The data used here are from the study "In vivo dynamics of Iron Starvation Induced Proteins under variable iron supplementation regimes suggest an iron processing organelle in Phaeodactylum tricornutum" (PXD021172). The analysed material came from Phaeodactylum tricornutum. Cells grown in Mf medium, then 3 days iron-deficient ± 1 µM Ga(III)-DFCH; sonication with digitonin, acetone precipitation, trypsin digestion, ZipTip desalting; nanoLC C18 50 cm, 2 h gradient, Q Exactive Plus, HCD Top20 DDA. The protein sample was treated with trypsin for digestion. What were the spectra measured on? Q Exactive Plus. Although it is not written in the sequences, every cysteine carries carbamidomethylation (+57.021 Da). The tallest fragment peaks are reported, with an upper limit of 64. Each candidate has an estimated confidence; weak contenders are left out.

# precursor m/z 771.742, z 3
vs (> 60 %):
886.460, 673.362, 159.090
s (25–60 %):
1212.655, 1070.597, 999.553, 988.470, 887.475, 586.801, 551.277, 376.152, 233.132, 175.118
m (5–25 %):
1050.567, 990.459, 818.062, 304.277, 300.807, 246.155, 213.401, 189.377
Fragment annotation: 175.118 y1, 233.132 a2, 246.155 y2, 376.152 b3, 673.362 y6, 886.460 y8, 988.470 b9, 999.553 y9, 1070.597 y10, 1212.655 y12
Putative peptide: M[Oxidation]IDPSSLVELAAALNVAQEVAR
Assignment confidence: 0.90
Molecular formula: C99H169N27O34S
Matched intensity: 58%
Backbone bonds with an ion: 9 of 21
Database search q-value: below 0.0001
Protein's organism: Phaeodactylum tricornutum
Stretches of unproven order: M1-D3, P4-E9, N15-V16, A17-V20